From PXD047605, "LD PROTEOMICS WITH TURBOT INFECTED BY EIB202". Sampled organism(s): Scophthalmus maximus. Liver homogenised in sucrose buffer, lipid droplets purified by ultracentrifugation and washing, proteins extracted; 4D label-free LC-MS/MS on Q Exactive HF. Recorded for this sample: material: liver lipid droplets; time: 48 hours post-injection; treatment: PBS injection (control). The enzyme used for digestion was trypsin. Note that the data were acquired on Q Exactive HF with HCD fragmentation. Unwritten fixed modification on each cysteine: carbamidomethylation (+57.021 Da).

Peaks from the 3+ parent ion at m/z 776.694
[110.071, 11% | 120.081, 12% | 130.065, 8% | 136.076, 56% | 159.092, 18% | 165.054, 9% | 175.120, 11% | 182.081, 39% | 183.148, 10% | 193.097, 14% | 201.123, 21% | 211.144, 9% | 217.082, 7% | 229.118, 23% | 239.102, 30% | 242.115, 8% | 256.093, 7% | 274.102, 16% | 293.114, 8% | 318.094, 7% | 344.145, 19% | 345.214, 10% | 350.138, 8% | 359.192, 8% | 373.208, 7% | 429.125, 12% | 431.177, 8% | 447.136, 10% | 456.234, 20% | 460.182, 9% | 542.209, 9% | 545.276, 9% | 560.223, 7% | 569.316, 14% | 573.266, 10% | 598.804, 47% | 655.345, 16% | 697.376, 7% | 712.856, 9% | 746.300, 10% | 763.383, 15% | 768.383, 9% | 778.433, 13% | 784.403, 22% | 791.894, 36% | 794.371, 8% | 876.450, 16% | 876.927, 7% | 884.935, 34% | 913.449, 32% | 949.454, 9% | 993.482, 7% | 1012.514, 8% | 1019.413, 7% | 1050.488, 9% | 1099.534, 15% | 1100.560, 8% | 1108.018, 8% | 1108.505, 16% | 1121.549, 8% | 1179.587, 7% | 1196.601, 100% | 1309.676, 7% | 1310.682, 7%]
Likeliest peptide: IDDSEWGTDLPSVESQLGSHR
ID confidence: 99%
Mods: none | Chemical formula: C98H150N28O38 | Calculated mass: 2327.0666 Da | Explained intensity: 64% | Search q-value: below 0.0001 | Precursor neutral mass: 2327.060 Da | Order not shown by the fragments: I1-D2, G18-H20
What each peak is:
m/z 110.071: H immonium
m/z 159.092: W immonium
m/z 175.120: y(1)
m/z 183.148: int(LP-CO)
m/z 201.123: a(2)
m/z 211.144: int(LP)
m/z 217.082: int(SE)
m/z 229.118: b(2)
m/z 256.093: int(GTD-H2O)
m/z 274.102: int(GTD)
m/z 318.094: int(DDS)
m/z 344.145: b(3)
m/z 431.177: b(4)
m/z 447.136: int(DDSE)
m/z 456.234: y(4)
m/z 460.182: int(SEWG)
m/z 542.209: b(5)-H2O
m/z 560.223: b(5)
m/z 569.316: y(5)
m/z 598.804: y(11) 2+
m/z 655.345: y(12) 2+
m/z 697.376: y(6)
m/z 712.856: y(13) 2+
m/z 746.300: b(6)
m/z 763.383: y(14) 2+
m/z 784.403: y(7)
m/z 791.894: y(15) 2+
m/z 884.935: y(16) 2+
m/z 913.449: y(8)
m/z 949.454: y(17) 2+
m/z 1012.514: y(9)
m/z 1050.488: y(19) 2+
m/z 1099.534: y(10)
m/z 1179.587: y(11)-NH3
m/z 1196.601: y(11)
m/z 1309.676: y(12)
m/z 1310.682: y(12) isotope